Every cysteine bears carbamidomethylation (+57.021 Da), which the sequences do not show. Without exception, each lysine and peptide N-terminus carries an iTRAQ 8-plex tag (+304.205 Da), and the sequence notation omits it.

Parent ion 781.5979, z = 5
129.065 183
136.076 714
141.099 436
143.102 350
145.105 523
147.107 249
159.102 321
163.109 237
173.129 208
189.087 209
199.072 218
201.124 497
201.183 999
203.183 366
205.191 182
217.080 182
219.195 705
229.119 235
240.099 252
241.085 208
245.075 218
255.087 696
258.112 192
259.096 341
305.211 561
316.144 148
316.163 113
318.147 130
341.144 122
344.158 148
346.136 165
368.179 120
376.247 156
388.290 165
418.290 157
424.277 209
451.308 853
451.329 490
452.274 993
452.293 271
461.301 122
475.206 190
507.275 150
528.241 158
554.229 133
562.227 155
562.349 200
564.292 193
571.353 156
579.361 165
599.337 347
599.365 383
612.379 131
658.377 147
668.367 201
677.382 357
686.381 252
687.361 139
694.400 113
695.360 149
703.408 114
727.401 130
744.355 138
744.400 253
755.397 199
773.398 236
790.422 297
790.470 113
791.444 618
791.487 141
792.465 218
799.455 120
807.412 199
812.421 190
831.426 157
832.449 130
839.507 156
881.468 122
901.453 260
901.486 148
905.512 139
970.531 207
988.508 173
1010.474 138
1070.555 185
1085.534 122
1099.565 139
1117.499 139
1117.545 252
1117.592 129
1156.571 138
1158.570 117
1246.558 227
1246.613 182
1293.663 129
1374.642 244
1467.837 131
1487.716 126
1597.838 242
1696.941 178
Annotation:
694.40  y(3) +DQK
791.44  y(4) +P
612.38  y(5)^2+ +K
799.46  y(8)^2+ +ENM
1696.94  y(9) +V
452.27  b(1) +F
686.38  b(3) +FS
773.40  b(4) +S
901.49  b(5) +Q
988.51  b(6) +S
1117.55  b(7) +E
1246.61  b(8) +E
1374.64  b(9) +Q
1487.72  b(10) +L
562.35  y(2)-NH3
677.38  y(3)-NH3
668.37  b(3)-H2O
755.40  b(4)-H2O
571.35  a(2)
658.38  a(3)
341.14  int PDQ
136.08  Imm-Y
305.21  whole tag
Hits: {"FFSSQSEEQLISLDEYVENMKPDQK": "99%"}
Chemical formula: C152[13C]21H271N40[15N]3O56S
Theoretical neutral mass: 3903.0016 Da
Mass error: -12.4 ppm
Share of listed intensity explained: 26%
Protein match: Uncharacterized protein (Ahy_B07g088881, A0A444YFP3)
Position in protein: 522-546
Observed mass: 3902.953 Da

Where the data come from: Sample species: Arachis hypogaea. Sample details: run type: fraction series; material: shell; extract: high-pH reversed-phase peptide fraction; itraq channels: mixed treatment conditions. Protein cleavage by trypsin. Mass spectrometer used: TripleTOF 5600.